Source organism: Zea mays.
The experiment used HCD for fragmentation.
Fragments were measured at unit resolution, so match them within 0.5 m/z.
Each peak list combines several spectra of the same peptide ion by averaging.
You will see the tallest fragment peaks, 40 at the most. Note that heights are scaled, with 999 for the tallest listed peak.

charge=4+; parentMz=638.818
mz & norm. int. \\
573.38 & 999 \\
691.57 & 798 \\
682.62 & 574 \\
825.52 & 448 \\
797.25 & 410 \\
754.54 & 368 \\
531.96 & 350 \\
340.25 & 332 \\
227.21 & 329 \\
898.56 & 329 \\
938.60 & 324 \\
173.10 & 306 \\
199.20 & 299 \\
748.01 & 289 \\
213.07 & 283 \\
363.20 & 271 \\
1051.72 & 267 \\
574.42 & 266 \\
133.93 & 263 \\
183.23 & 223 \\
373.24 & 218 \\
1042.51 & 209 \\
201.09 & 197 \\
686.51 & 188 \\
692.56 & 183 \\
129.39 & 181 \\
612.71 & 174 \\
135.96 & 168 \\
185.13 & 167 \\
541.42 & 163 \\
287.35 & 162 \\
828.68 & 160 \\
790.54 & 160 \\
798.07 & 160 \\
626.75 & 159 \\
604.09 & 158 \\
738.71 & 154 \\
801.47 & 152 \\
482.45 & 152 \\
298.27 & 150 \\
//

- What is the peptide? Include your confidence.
  EALYQHYHPIEIC[+57.0215]PDIPLSEK
Estimated probability: 0.99

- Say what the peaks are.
  a2 at 173.10; b2 at 201.09; y5++ at 287.35; y3 at 363.20; y5 at 573.38; y5 iso1 at 574.42; b10++ at 626.75; y6 at 686.51; b11++ at 691.57; b12++ at 748.01; y7 at 801.47; y8 at 898.56; b8 at 1042.51

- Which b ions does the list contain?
  b2, b8, b10, b11 and b12.

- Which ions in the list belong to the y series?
  y3, y5, y6, y7 and y8.

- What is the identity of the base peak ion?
  For m/z 573.38, the assignment is y5: the last 5 residues (PLSEK), charge 1+.

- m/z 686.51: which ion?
  The peak at m/z 686.51 is y6: the last 6 residues (IPLSEK), charge 1+.